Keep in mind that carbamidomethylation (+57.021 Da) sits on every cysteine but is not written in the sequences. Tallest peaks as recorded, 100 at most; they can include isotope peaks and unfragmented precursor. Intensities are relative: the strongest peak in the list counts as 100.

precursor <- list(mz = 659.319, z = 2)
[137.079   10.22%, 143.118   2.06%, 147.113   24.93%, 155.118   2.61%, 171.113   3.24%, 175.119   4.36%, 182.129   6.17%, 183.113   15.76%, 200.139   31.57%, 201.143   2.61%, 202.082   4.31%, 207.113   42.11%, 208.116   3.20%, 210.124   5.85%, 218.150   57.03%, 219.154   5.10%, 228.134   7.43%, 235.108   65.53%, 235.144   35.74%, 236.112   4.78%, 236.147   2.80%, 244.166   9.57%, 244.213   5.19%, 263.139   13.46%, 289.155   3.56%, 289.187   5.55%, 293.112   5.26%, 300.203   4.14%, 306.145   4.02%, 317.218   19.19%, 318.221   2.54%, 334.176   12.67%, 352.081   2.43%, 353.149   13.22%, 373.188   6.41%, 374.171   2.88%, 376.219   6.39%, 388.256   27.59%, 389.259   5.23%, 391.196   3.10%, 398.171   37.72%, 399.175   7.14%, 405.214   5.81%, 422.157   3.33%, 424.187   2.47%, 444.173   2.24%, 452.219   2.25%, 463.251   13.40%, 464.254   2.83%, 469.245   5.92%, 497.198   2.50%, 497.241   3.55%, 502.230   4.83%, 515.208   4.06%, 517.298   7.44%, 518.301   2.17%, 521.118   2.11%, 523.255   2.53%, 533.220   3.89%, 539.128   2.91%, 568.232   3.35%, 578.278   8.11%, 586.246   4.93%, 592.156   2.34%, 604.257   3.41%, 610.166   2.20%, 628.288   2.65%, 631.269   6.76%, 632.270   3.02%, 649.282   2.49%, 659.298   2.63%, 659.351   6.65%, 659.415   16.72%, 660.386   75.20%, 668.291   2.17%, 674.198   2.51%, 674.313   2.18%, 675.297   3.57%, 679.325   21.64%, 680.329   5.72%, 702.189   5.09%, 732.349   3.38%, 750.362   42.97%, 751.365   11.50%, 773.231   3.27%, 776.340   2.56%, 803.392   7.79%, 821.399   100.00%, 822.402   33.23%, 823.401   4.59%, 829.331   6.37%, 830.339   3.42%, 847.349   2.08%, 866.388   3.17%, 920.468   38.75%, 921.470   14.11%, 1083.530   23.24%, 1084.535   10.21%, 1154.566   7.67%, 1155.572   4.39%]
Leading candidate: YAYVAATDSSAAK
Assignment confidence: 0.99
Chemical formula: C58H88N14O21
Theoretical neutral mass: 1316.6248 Da
Intensity explained: 66%
Bonds covered: 12 of 12
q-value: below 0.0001
Residues whose order the peaks leave open: none
Peak labels: 147.113: y1+, 218.150: y2+, 289.187: y3+, 376.219: y4+, 463.251: y5+, 578.278: y6+, 679.325: y7+, 750.362: y8+, 821.399: y9+, 920.468: y10+, 1083.530: y11+, 1154.566: y12+, 235.108: b2+, 398.171: b3+, 497.241: b4+, 200.139: y2-H2O+, 732.349: y8-H2O+, 803.392: y9-H2O+, 207.113: a2+, 469.245: a4+, 143.118: int(VA-CO), 171.113: int(VA), 235.144: int(YV-CO), 263.139: int(YV), 334.176: int(AYV), 405.214: int(AYVA), 201.143: y2-H2O+ M+1, 208.116: a2+ M+1, 219.154: y2+ M+1, 236.112: b2+ M+1, 236.147: int(YV-CO) M+1, 399.175: b3+ M+1, 464.254: y5+ M+1, 680.329: y7+ M+1, 751.365: y8+ M+1, 822.402: y9+ M+1, 823.401: y9+ M+2, 921.470: y10+ M+1, 1084.535: y11+ M+1, 1155.572: y12+ M+1

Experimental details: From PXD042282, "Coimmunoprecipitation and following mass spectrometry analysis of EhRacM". Species sampled: Entamoeba histolytica HM-1:IMSS. DSP crosslinking, anti-HA agarose immunoprecipitation, HA-peptide elution; SP3 cleanup, reduction/alkylation, on-bead trypsin digestion; nanoLC C18 reverse-phase, Orbitrap Fusion Lumos DDA with HCD; Mascot/Scaffold search. The sample: strain: HM-1:IMSS; material: trophozoites; genotype: empty vector (pEhEx-HA mock); treatment: DSP crosslinking; medium: BIS medium; extract: anti-HA co-immunoprecipitation eluate. Enzyme: trypsin. Instrument for these spectra: Orbitrap Fusion Lumos.